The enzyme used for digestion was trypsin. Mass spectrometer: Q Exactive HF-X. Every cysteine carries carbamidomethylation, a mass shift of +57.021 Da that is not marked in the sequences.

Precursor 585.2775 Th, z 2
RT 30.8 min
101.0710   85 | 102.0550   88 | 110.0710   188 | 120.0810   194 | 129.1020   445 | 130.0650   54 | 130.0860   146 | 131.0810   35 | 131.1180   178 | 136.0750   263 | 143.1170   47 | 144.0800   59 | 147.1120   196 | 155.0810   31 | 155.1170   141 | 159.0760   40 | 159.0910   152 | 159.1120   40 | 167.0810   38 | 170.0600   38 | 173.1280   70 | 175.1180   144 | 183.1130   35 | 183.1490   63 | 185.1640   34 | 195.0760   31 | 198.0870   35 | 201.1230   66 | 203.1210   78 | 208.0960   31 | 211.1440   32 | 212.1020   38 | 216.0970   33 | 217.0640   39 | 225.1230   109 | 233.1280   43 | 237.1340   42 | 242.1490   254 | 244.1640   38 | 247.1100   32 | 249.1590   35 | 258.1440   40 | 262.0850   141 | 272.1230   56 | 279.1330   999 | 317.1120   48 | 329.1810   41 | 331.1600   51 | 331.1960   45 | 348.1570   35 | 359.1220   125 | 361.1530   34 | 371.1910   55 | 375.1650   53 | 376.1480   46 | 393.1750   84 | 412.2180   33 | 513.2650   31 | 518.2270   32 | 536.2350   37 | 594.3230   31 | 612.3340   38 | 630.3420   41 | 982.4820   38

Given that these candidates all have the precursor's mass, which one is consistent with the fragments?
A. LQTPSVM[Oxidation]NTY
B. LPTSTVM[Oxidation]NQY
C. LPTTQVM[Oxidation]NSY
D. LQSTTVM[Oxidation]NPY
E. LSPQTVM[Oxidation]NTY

D. The matched b and y ions number 1 for A, 1 for B, 1 for C, 5 for D and 1 for E.

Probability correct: 0.99
Ion assignments: y(2) +PY (279.1330); y(3) +N (393.1750); b(2) +LQ (242.1490); b(3) +S (329.1810); b(6) +TTV (630.3420); y(3)-H2O (375.1650); y(3)-NH3 (376.1480); b(2)-NH3 (225.1230); b(4)-H2O (412.2180); b(5)-H2O (513.2650); b(6)-H2O (612.3340); internal TVM[Oxidation] (348.1570); internal VM[Oxidation]N (361.1530); Imm-Q (101.0710); Imm-Y (136.0750)